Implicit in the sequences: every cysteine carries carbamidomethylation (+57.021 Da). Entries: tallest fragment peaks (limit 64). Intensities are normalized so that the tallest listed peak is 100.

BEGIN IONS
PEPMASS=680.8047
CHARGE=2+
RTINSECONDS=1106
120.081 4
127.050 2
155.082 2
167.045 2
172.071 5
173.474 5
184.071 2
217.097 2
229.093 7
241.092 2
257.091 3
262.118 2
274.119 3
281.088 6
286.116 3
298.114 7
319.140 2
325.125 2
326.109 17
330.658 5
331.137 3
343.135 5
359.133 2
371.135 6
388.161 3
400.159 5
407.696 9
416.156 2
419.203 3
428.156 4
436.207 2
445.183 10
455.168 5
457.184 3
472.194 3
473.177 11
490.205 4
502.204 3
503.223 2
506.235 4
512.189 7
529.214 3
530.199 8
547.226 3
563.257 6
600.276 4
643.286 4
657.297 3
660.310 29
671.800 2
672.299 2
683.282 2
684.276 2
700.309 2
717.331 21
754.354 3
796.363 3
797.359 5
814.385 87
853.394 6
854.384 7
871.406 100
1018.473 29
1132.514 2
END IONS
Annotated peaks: 419.20 (y3) | 506.24 (y4) | 563.26 (y5) | 660.31 (y6) | 717.33 (y7) | 814.39 (y8) | 407.70 (y8^2+) | 871.41 (y9) | 436.21 (y9^2+) | 1018.47 (y10) | 1132.51 (y11) | 172.07 (b3) | 229.09 (b4) | 343.14 (b5) | 490.21 (b6) | 547.23 (b7) | 643.29 (y6-NH3) | 700.31 (y7-NH3) | 797.36 (y8-NH3) | 853.39 (y9-H2O) | 854.38 (y9-NH3) | 325.13 (b5-H2O) | 326.11 (b5-NH3) | 472.19 (b6-H2O) | 473.18 (b6-NH3) | 529.21 (b7-H2O) | 530.20 (b7-NH3) | 684.28 (b9-NH3) | 671.80 (prec-H2O^2+) | 155.08 (internal GP) | 262.12 (internal NF) | 286.12 (internal GGGN) | 319.14 (internal GNF) | 120.08 (immonium F) | 672.30 (prec-H2O^2+ isotope)
Sequence: GGGGNFGPGPGSN(-17.03)FR
P(correct): 70%

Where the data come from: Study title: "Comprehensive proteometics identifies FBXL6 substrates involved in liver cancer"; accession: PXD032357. The sample originates from Mus musculus. Sample conditions: material: liver tissue; health: normal tissue. The digestion used trypsin. Spectra from Orbitrap Fusion, fragmentation method HCD.